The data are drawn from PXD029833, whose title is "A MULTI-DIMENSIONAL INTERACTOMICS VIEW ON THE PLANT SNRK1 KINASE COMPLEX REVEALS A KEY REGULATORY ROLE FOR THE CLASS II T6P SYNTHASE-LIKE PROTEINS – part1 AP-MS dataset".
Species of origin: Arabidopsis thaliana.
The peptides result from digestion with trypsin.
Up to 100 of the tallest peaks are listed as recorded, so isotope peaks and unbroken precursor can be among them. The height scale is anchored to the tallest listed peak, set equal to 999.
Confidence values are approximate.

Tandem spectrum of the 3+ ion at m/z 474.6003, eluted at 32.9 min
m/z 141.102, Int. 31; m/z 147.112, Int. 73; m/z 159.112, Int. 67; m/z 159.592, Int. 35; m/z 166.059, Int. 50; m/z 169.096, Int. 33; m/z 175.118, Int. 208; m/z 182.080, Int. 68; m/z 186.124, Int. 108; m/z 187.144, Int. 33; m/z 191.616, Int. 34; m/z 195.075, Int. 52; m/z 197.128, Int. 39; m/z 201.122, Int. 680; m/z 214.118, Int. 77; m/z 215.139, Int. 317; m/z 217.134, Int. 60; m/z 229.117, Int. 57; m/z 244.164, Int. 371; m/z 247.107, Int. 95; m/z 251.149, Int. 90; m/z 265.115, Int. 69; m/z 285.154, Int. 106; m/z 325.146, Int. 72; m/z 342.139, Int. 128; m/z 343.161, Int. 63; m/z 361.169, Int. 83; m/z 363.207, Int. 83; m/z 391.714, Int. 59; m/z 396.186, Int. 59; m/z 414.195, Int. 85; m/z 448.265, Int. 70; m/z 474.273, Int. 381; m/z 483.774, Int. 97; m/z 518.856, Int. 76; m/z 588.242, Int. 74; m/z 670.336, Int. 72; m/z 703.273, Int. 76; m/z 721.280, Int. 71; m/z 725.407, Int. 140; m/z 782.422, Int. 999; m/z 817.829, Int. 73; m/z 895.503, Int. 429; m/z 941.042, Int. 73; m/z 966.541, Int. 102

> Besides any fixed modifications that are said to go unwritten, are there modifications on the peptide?
None.

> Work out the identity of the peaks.
147.112 [y1]; 244.164 [y2]; 725.407 [y6]; 363.207 [y6++]; 782.422 [y7]; 391.714 [y7++]; 895.503 [y8]; 966.541 [y9]; 483.774 [y9++]; 215.139 [a2]; 186.124 [int(NV-CO)]; 214.118 [int(NV)]; 285.154 [int(NVA)]; 325.146 [int(ENV-H2O)]; 343.161 [int(ENV)]; 414.195 [int(ENVA)]

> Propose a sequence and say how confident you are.
IENVAIGPNNRPK - 99%

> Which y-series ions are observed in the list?
y1, y2, y6, y7, y8 and y9.

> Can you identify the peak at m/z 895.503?
m/z 895.503 corresponds to y8, i.e. the last 8 residues (IGPNNRPK), charge 1+.

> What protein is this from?
Peptidyl-prolyl cis-trans isomerase CYP22 (CYP22, Q9ZVJ4), residues 176 to 188; it is shared, with other genes numbering 1.